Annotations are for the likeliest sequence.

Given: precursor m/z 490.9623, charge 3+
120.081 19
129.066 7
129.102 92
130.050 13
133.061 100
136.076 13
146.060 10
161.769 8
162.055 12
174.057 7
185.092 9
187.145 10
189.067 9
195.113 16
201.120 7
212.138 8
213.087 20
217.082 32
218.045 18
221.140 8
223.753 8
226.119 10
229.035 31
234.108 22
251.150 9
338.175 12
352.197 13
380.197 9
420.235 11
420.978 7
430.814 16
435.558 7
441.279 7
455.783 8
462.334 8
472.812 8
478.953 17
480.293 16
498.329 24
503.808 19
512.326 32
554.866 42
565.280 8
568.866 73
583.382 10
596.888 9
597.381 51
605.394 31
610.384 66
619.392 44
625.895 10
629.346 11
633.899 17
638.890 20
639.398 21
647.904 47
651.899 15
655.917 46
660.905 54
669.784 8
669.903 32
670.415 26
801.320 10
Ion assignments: y1 at 133.06 | y2 at 234.11 | b8++ at 455.78 | b9++ at 512.33 | b10++ at 568.87 | b11++ at 619.39 | y2-NH3 at 217.08 | b9-NH3++ at 503.81 | b11-H2O++ at 610.38 | b12-H2O++ at 660.91
Rank 1: KVARREIGILTTN
Probability correct: 0.90
Molecular formula: C63H115N21O19 | Monoisotopic mass: 1469.8678 Da | Mass error: -1.9 ppm | Intensity explained: 33% | Cleavages seen: 5 of 12 | Observed mass: 1469.865 Da | Order not shown by the fragments: K1-G8

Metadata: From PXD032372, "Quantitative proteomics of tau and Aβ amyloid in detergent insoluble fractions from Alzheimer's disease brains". Organism: Homo sapiens. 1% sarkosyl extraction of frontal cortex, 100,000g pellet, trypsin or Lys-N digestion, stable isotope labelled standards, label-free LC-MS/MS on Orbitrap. Recorded for this sample: material: frontal cortex; clinical group: Alzheimer's disease. Protein digestion was performed with Lys-N. The peptide ions were fragmented by HCD; the mass spectrometer was Orbitrap Eclipse.